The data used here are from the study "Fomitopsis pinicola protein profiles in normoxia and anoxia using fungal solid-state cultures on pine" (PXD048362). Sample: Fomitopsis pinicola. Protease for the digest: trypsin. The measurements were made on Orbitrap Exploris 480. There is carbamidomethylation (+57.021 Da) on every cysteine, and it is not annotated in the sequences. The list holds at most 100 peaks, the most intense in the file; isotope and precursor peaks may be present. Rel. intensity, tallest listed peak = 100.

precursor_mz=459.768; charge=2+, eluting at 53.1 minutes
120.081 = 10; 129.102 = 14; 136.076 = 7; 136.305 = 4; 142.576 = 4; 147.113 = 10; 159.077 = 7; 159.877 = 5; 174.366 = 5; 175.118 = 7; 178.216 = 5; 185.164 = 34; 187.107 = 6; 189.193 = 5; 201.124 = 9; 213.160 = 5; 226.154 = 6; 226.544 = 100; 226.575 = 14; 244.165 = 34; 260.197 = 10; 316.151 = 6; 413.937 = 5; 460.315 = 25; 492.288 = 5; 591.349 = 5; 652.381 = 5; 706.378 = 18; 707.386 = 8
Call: VIDVTFPK (confident, 99%)
PTMs: none
Chemical formula: C44H71N9O12
Matched intensity: 41%
Bonds covered: 5 of 7
Source protein: Glutamate synthase [NADH] (FOMPIDRAFT_1044546, S8ELY4)
Residues: 646-653
Identified fragments: 147.113 [y1 +K], 244.165 [y2 +P], 492.288 [y4 +TF], 591.349 [y5 +V], 706.378 [y6 +D], 213.160 [b2 +VI], 129.102 [y1-18], 226.154 [y2-18], 185.164 [a2], 316.151 [int DVT], 120.081 [F immonium], 707.386 [y6 M+1]